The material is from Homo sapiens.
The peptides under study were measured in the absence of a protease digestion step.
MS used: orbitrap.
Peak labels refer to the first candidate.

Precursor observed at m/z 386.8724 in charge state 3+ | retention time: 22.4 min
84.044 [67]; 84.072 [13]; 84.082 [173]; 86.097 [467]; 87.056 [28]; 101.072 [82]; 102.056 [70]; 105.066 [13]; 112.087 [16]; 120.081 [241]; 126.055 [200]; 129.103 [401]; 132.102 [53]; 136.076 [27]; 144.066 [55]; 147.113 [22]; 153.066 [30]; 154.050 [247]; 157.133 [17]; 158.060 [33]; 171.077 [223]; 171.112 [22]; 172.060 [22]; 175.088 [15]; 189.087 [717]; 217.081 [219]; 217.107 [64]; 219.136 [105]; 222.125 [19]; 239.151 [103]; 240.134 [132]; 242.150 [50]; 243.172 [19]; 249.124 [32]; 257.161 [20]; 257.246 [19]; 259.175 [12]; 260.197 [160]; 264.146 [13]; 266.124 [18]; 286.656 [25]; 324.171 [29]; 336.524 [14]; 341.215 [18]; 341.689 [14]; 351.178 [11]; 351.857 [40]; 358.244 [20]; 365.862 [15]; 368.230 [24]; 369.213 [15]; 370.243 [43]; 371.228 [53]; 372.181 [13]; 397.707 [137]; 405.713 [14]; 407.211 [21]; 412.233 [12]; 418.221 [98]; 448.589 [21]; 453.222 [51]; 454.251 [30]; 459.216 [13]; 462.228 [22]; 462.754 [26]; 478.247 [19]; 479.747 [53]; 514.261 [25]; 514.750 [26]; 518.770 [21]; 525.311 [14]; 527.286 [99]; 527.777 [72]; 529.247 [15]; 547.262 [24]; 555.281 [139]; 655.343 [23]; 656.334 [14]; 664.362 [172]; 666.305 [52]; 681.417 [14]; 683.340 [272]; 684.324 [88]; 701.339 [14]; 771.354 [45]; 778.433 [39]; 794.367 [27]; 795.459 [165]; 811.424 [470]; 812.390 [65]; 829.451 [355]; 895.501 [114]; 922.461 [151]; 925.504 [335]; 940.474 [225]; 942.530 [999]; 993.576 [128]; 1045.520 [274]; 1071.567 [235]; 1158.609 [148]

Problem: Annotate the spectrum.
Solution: 132.102 is y1; 260.197 is y2; 525.311 is y4; 681.417 is y5; 341.215 is y5++; 795.459 is y6; 942.530 is y7; 1071.567 is y8; 217.081 is b2; 771.354 is b6; 514.261 is b8++; 243.172 is y2-NH3; 370.243 is y3-H2O; 371.228 is y3-NH3; 778.433 is y6-NH3; 925.504 is y7-NH3; 527.286 is y8-H2O++; 527.777 is y8-NH3++; 189.087 is a2; 1158.609 is precursor; 257.161 is int QK; 266.124 is int HQ; 418.221 is int FNR; 547.262 is int EFNR; 555.281 is int FNRH; 84.044 is E-H2O immonium; 84.082 is K-NH3 immonium; 86.097 is L/I immonium; 87.056 is N immonium; 101.072 is Q immonium; 102.056 is E immonium; 112.087 is R-NH3 immonium; 120.081 is F immonium

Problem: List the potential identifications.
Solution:
1. SEFNRHQKI 99%

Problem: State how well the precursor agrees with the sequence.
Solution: Calculated m/z 386.8720 implies an error of +1.0 ppm.

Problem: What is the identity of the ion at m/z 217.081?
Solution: Assignment for m/z 217.081: b2, i.e. the first 2 residues (SE), charge 1+.

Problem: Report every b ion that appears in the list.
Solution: b2, b6 and b8.

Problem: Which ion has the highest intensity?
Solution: The m/z 942.530 peak is y7, meaning the last 7 residues (FNRHQKI), charge 1+.